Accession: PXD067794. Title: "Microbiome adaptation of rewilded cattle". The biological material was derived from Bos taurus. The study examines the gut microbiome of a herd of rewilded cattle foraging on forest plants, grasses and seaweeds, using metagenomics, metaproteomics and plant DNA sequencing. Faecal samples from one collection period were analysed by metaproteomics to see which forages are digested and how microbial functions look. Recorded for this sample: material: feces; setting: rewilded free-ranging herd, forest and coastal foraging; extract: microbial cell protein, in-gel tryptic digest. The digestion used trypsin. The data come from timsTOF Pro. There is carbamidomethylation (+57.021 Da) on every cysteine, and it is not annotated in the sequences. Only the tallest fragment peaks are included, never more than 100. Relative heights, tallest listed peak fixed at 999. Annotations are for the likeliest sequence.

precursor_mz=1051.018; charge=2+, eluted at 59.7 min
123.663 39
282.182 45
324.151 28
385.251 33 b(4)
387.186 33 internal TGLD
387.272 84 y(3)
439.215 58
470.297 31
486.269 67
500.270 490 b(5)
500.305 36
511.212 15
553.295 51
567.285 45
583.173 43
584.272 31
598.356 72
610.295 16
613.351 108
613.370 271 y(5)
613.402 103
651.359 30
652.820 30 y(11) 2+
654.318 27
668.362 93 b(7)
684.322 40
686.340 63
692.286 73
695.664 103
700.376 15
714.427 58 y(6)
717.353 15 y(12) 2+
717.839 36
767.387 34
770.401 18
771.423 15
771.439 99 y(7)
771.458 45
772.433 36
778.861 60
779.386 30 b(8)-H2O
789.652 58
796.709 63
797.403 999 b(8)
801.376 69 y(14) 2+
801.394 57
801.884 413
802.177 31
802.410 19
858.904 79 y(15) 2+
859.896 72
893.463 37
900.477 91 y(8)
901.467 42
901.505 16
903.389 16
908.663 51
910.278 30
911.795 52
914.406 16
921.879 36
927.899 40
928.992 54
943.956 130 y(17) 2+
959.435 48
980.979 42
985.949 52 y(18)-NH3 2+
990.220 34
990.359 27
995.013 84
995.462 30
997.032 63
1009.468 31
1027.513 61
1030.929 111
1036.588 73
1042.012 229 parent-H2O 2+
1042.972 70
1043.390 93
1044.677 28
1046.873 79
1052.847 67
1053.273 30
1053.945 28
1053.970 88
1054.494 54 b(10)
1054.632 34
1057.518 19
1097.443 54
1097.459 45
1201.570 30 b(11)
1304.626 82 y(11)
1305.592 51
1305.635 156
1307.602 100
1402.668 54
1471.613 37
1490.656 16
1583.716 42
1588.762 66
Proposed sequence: ITGLDPAEPCFEGTPELVR (prob. 99%)
Mods: only the fixed ones
Molecular formula: C92H145N23O31S
Measured neutral mass: 2100.021 Da